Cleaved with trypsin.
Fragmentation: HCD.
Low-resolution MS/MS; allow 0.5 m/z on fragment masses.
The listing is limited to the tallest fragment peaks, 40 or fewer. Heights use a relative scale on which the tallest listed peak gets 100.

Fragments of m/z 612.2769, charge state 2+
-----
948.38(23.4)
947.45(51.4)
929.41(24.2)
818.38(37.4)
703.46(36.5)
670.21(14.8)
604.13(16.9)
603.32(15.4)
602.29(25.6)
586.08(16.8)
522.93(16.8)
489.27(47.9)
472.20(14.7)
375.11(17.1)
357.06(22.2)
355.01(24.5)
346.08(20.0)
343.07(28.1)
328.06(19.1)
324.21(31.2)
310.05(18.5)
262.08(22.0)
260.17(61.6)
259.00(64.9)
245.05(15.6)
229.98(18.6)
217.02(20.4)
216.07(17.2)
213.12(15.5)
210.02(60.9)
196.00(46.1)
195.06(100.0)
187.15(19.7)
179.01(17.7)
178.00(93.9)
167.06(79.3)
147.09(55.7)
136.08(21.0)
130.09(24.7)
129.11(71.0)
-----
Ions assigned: 129.11 = y1-H2O, 147.09 = y1, 259.00 = b2-H2O, 375.11 = y3, 472.20 = y4-NH3, 489.27 = y4, 602.29 = y5, 604.13 = b5-H2O, 703.46 = y6, 818.38 = y7, 929.41 = y8-H2O, 947.45 = y8, 948.38 = y8 M+1
Best candidate: EM[Oxidation]EDTLNDLK [firm]
Formula: C49H82N12O22S
Share of listed intensity explained: 36%
Cleavages seen: 7 of 9
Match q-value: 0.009
Order not shown by the fragments: E1-M2, D8-L9